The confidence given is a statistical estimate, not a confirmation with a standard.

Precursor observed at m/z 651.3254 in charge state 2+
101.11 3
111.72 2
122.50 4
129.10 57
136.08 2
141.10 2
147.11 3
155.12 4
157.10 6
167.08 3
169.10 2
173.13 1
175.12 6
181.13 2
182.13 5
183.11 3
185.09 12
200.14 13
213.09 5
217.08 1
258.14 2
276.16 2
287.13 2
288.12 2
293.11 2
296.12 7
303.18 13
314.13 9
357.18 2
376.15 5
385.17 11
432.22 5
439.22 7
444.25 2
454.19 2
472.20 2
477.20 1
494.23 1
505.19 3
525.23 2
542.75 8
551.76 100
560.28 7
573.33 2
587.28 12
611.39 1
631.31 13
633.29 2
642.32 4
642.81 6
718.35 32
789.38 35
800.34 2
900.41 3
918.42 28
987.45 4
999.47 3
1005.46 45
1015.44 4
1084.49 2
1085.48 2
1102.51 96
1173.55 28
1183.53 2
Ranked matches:
1. KAPSEASAQEQR (very strong, 99%)
Modified residues: none | Molecular formula: C52H88N18O21 | Theoretical neutral mass: 1300.6371 Da | Mass error: -0.7 ppm | Bonds covered: 11 of 11 | Protein's organism: Homo sapiens
Peak identities:
175.12 → y1
303.18 → y2
432.22 → y3
560.28 → y4
631.31 → y5
718.35 → y6
789.38 → y7
918.42 → y8
1005.46 → y9
1102.51 → y10
551.76 → y10^2
1173.55 → y11
587.28 → y11^2
200.14 → b2
999.47 → b10
900.41 → y8-H2O
987.45 → y9-H2O
494.23 → y9-H2O^2
1084.49 → y10-H2O
1085.48 → y10-NH3
542.75 → y10-H2O^2
182.13 → b2-H2O
183.11 → b2-NH3
101.11 → a1
642.32 → precursor-H2O^2
642.81 → precursor-NH3^2
141.10 → internal AP-CO
157.10 → internal PS-CO
167.08 → internal PS-H2O
169.10 → internal AP
185.09 → internal PS
217.08 → internal SE
287.13 → internal SAQ
288.12 → internal SEA
296.12 → internal PSE-H2O
314.13 → internal PSE
385.17 → internal APSE
472.20 → internal PSEAS

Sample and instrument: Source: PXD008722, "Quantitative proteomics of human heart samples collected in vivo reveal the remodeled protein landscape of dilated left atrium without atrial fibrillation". Sample organism: Homo sapiens. The sample: material: right atrium biopsy; clinical group: mitral valve regurgitation; fraction: 2. The peptides come from proteins digested with trypsin. Setup: Q Exactive, HCD.